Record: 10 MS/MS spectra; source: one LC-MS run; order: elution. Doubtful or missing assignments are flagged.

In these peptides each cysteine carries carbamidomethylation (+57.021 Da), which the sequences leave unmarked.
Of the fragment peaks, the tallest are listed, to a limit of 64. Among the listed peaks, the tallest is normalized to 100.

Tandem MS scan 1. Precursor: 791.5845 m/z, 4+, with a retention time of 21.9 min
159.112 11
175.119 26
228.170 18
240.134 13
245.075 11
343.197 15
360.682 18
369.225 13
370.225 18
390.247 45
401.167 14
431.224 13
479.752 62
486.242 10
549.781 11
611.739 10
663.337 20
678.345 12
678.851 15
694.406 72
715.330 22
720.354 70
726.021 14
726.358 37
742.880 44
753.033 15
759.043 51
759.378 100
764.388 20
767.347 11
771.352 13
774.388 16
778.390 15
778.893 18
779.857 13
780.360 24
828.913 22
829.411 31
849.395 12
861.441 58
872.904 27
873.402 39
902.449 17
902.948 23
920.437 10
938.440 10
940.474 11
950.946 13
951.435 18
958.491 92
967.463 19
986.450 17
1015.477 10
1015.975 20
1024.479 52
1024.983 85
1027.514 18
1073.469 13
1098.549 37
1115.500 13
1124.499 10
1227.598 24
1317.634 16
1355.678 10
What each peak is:
y1	175.119
y4	486.242
y6	720.354
y6 2+	360.682
y7	849.395
y8	986.450
y9	1115.500
y12 2+	715.330
y13 2+	779.857
y15 2+	872.904
y17 2+	950.946
y18 2+	1015.477
y13-NH3 2+	771.352
b11-H3PO4 2+	611.739
y13 2+ iso1	780.360
y15 2+ iso1	873.402
y18 2+ iso1	1015.975
First choice: S(+79.97)AS(+79.97)QERSLDEGVSVEGEKEHEPHSSHR 40%; alternatively S(+79.97)ASQERS(+79.97)LDEGVSVEGEKEHEPHSSHR 35%; alternatively SAS(+79.97)QERS(+79.97)LDEGVSVEGEKEHEPHSSHR 15%
The site of the modification is ambiguous.

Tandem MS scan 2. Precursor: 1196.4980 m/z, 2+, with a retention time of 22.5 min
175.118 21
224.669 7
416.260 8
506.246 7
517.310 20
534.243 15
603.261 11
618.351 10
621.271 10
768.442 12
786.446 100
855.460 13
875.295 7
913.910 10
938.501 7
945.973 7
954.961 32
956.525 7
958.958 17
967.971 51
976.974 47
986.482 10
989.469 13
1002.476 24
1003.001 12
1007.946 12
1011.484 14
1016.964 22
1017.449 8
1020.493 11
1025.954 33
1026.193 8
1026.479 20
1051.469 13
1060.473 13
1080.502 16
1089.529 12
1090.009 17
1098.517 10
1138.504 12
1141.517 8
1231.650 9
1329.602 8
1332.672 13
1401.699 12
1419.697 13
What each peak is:
y1	175.118
y3	416.260
y4	517.310
y5	618.351
y7	786.446
y10	1141.517
y12	1329.602
y21 2+	1025.954
b10	875.295
y7-H2O	768.442
y8-H3PO4	855.460
y9-H3PO4	956.525
y13-H3PO4	1332.672
y14-H3PO4	1419.697
y21-H3PO4 2+	976.974
y21-H2O 2+	1016.964
y21-NH3 2+	1017.449
y22-H3PO4 2+	1060.473
First choice: SSS(+79.97)PGAGGGHSTSTSTS(+79.97)PATTLQR 85%; alternatively S(+79.97)SSPGAGGGHSTSTSTS(+79.97)PATTLQR 5%; alternatively SS(+79.97)SPGAGGGHSTSTSTS(+79.97)PATTLQR 5%
The site of the modification is ambiguous.
Modifications: phosphorylation on S3 and phosphorylation on S17 | Formula: C88H148N30O44P2 | Cleavages seen: 9 of 23

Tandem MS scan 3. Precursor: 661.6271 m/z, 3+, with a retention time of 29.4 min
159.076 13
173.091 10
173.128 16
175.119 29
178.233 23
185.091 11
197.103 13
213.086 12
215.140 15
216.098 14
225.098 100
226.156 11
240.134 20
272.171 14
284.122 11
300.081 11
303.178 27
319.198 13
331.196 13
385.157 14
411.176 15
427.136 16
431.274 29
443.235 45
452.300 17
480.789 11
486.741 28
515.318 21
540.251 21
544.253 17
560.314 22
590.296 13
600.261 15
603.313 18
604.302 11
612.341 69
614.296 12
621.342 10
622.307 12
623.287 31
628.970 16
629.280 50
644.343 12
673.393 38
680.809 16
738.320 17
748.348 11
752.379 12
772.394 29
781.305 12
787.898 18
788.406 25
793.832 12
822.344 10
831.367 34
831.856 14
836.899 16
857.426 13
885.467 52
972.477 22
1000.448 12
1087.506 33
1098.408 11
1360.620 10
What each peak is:
y3	319.198
y5	515.318
y7	673.393
y8	788.406
y9	885.467
y9 2+	443.235
b9	1098.408
b7-H2O 2+	427.136
parent-H3PO4 3+	628.970
First choice: KSHSS(+79.97)PS(+79.97)LNPDASPVTAK 25%; alternatively KSHS(+79.97)S(+79.97)PSLNPDASPVTAK 20%; alternatively KS(+79.97)HSS(+79.97)PSLNPDASPVTAK 20%; alternatively KS(+79.97)HSSPS(+79.97)LNPDASPVTAK 5%; alternatively other 30%
The site of the modification is ambiguous.

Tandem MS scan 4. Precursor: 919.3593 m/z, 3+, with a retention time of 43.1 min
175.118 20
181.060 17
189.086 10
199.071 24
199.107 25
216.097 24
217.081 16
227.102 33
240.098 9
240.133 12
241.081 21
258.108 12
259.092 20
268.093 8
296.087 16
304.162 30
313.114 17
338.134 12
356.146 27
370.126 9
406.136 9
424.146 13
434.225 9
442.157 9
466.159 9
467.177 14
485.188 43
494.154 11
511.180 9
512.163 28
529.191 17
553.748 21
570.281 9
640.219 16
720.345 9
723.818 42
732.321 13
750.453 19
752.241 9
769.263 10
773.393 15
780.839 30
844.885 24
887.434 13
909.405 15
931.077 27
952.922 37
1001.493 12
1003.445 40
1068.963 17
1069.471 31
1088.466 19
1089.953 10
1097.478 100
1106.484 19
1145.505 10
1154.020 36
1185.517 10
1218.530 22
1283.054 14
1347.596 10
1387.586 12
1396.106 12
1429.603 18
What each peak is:
y4	434.225
b2	216.097
b2-NH3	199.071
First choice: SQS(+79.97)EEQSEASSEHLEQFT(+79.97)QSAEK 15%; alternatively SQSEEQSEASS(+79.97)EHLEQFT(+79.97)QSAEK 5%; alternatively SQSEEQSEAS(+79.97)SEHLEQFT(+79.97)QSAEK 5%; alternatively SQSEEQS(+79.97)EASSEHLEQFT(+79.97)QSAEK 5%; alternatively other 70%
The site of the modification is ambiguous.

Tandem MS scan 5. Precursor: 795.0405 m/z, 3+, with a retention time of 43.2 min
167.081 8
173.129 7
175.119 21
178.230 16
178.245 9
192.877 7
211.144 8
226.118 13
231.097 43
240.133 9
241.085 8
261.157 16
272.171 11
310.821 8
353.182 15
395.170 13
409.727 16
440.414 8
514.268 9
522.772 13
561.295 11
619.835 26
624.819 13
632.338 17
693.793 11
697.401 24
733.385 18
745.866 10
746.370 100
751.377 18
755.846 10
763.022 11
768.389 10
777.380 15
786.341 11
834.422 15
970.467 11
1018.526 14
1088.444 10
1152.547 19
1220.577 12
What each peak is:
y2	261.157
y5	561.295
y6	632.338
y7	733.385
y8	834.422
y12	1152.547
b2	211.144
First choice: LPVSVDSS(+79.97)PPTAGSSSTTASNVNK 50%; alternatively LPVS(+79.97)VDSSPPTAGSSSTTASNVNK 15%; alternatively LPVSVDS(+79.97)SPPTAGSSSTTASNVNK 10%; alternatively LPVSVDSSPPT(+79.97)AGSSSTTASNVNK 5%; alternatively other 20%
The site of the modification is ambiguous.

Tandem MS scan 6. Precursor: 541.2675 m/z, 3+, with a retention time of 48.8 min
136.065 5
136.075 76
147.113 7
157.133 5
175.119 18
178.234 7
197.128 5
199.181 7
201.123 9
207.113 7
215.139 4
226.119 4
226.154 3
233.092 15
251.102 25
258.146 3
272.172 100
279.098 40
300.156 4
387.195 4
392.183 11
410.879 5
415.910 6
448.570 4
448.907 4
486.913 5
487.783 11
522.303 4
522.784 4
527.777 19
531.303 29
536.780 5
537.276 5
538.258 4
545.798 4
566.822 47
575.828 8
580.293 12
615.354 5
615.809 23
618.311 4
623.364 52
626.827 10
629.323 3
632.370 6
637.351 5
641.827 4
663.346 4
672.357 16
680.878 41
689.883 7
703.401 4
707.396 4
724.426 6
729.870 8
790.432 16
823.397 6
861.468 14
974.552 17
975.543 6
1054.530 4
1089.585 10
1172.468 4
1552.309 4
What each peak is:
y1	175.119
y2	272.172
y9 2+	536.780
y10 2+	580.293
y11 2+	615.809
y11 3+	410.879
y12 2+	672.357
y12 3+	448.570
y13 2+	729.870
y13 3+	486.913
b2	279.098
b3	392.183
y7-H3PO4	724.426
y9-H3PO4	974.552
y9-H2O	1054.530
y9-H3PO4 2+	487.783
y9-H2O 2+	527.777
y10-H3PO4 2+	531.303
y11-H3PO4 2+	566.822
y12-H3PO4 2+	623.364
y12-H2O 2+	663.346
y13-H3PO4 2+	680.878
b12-H3PO4 2+	626.827
a2	251.102
int. DLA	300.156
immonium Y	136.075
y12 3+ iso1	448.907
First choice: YDLASHLGIRGS(+79.97)PR 99%
Modifications: phosphorylation on S12 | Formula: C67H109N22O23P | Cleavages seen: 7 of 13

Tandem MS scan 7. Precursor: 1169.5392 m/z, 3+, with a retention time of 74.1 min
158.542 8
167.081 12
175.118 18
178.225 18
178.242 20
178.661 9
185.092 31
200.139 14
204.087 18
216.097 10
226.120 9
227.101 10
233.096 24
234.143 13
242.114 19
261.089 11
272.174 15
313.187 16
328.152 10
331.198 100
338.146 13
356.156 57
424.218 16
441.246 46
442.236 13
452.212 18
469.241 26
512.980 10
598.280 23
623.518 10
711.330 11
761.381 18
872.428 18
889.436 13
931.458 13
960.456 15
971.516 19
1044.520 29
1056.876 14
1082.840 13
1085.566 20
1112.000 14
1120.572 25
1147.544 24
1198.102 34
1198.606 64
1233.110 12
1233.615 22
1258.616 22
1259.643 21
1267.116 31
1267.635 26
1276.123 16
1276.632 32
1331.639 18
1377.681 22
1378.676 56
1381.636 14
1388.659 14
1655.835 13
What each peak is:
y2	234.143
y3	331.198
y7	761.381
y8	889.436
y16	1655.835
y22 2+	1198.102
y30 3+	1082.840
b2	261.089
y3-H2O	313.187
y4-H2O	441.246
y4-NH3	442.236
y24-H3PO4 2+	1276.123
a2	233.096
int. PGS	242.114
int. PGSN	356.156
int. PGSNI	469.241
int. PGSNIE	598.280
y22 2+ iso1	1198.606
y24-H3PO4 2+ iso1	1276.632
First choice: EMPGSNIESS(+79.97)PEVEERPAVLSALDQSQSQPSK 60%; alternatively EMPGSNIES(+79.97)SPEVEERPAVLSALDQSQSQPSK 20%; alternatively other 20%
The site of the modification is ambiguous.

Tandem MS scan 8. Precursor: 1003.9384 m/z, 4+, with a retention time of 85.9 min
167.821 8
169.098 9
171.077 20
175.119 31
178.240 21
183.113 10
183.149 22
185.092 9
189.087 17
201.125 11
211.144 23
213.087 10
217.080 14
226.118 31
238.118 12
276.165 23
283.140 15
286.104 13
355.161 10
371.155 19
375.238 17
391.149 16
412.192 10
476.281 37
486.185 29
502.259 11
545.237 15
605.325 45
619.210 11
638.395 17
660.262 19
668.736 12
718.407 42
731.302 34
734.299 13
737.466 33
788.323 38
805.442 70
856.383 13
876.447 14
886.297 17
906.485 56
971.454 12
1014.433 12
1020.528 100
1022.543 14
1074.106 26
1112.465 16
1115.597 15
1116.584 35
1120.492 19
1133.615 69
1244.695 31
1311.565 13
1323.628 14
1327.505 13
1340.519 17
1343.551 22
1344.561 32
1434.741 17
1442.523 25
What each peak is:
y1	175.119
y2	276.165
y3	375.238
y4	476.281
y5	605.325
y6	718.407
y7	805.442
y8	906.485
y9	1020.528
y10	1133.615
y13	1434.741
b8	886.297
y9-NH3 2+	502.259
y10-H2O	1115.597
y10-NH3	1116.584
b5-H3PO4	545.237
b6-H3PO4	660.262
b7-H3PO4	731.302
b8-H3PO4	788.323
b13-H3PO4	1343.551
int. TS-H2O	171.077
int. SL-H2O	183.113
int. PS	185.092
int. TS	189.087
int. SL	201.125
int. SE	217.080
int. PQ	226.118
int. GPQ	283.140
int. PQE	355.161
int. PSAD	371.155
int. PSADD	486.185
b13-H3PO4 iso1	1344.561
First choice: KS(+79.97)MSEDAGPQESNPSADDFTSESTSDVLNTSLETVTR 50%; alternatively KSMS(+79.97)EDAGPQESNPSADDFTSESTSDVLNTSLETVTR 50%
The site of the modification is ambiguous.

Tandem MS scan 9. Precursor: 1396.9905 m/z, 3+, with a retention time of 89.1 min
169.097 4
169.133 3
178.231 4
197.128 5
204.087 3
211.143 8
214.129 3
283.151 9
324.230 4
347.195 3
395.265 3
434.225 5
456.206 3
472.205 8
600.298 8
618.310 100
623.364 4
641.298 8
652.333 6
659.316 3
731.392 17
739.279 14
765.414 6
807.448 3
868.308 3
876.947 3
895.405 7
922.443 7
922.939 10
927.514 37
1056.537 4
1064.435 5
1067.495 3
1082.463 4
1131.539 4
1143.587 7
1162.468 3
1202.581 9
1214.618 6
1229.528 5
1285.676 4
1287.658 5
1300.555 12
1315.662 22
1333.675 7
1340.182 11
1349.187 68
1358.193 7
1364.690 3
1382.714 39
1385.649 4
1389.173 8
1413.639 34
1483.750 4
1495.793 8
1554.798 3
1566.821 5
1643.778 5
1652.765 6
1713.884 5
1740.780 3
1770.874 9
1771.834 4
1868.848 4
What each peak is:
y9	1067.495
y16 2+	922.443
b2	169.097
b6	623.364
b8	807.448
y16 2+ iso1	922.939
First choice: APMPLLPSPPPPEPESSEDPIS(+79.97)PPEPQDLSSSICKEEK 50%; alternatively other 50%

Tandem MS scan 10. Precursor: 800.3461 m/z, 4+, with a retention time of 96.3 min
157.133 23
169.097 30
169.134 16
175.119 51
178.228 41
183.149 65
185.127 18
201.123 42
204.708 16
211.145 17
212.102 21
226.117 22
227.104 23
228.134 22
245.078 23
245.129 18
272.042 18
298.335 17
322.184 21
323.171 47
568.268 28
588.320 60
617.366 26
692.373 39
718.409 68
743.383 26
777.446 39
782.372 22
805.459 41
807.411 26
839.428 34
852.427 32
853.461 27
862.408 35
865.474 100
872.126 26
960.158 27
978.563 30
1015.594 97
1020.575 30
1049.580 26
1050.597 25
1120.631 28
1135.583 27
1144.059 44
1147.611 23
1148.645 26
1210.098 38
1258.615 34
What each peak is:
y1	175.119
y5	617.366
y6	718.409
y7	865.474
y8	978.563
y9	1049.580
y10	1120.631
b2-H2O	245.129
First choice: VYQTS(+79.97)PTDEDEEDDESSAAALFTSELLR 35%; alternatively VY(+79.97)QTSPTDEDEEDDESSAAALFTSELLR 35%; alternatively VYQT(+79.97)SPTDEDEEDDESSAAALFTSELLR 5%; alternatively VYQTSPTDEDEEDDES(+79.97)SAAALFTSELLR 5%; alternatively other 20%
The site of the modification is ambiguous.

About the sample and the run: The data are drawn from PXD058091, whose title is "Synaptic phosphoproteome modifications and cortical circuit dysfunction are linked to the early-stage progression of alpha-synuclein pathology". Organism: Mus musculus. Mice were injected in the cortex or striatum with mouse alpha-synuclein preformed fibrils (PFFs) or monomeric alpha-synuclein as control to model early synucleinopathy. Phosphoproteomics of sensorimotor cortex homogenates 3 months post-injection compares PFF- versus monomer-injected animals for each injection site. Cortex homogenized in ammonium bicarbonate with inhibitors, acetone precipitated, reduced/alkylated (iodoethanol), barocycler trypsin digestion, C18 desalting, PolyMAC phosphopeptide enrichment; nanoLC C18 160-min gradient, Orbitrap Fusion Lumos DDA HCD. Conditions of this sample: strain: C57; material: sensorimotor cortex homogenate; treatment: alpha-synuclein preformed fibrils; time: 3 months post-injection; extract: phosphopeptide enrichment (PolyMAC). The digest was prepared with trypsin. MS2 spectra: HCD, acquired on Orbitrap Fusion Lumos.